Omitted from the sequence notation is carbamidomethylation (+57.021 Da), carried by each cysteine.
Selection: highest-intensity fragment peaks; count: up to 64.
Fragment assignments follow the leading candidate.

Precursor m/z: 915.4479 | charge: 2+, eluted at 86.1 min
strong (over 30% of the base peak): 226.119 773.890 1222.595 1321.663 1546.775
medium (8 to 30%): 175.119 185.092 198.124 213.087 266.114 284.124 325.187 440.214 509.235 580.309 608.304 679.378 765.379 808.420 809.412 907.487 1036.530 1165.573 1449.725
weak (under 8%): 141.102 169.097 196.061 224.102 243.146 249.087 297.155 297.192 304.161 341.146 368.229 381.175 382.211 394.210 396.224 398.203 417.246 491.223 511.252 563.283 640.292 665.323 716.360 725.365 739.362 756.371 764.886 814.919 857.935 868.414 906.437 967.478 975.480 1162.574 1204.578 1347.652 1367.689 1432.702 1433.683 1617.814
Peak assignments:
y1 +R 175.119
y2 +E 304.161
y3 +L 417.246
y4 +Y 580.309
y5 +V 679.378
y6 +E 808.420
y7 +V 907.487
y8 +E 1036.530
y9 +E 1165.573
y10 +G 1222.595
y11 +V 1321.663
y12 +Q 1449.725
y12^2+ 725.365
y13 +P 1546.775
y13^2+ 773.890
y14 +A 1617.814
y14^2+ 809.412
y15^2+ +P 857.935
b2 +DP 213.087
b3 +A 284.124
b4 +P 381.175
b5 +Q 509.235
b6 +V 608.304
b7 +G 665.323
y4-NH3 563.283
y10-H2O 1204.578
y12-NH3 1432.702
y12-H2O^2+ 716.360
y13-H2O^2+ 764.886
y13-NH3^2+ 765.379
b3-H2O 266.114
b5-H2O 491.223
a2 185.092
precursor-H2O^2+ 906.437
int. PA-CO 141.102
int. PA 169.097
int. PQ-CO 198.124
int. PQ 226.119
int. APQ 297.155
int. PQV 325.187
int. PQVG 382.211
int. PAPQ 394.210
int. APQV 396.224
int. PQVGE 511.252
int. PQVGEE 640.292
Interpretation: DPAPQVGEEVEVYLER (near certain)
Modifications: none
Bonds covered: 15 of 15
Measured neutral mass: 1828.881 Da
Order not shown by the fragments: none

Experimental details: The sample was prepared from Methylocystis hydrogenophila. Enzyme: trypsin. For these measurements the instrument was Q Exactive.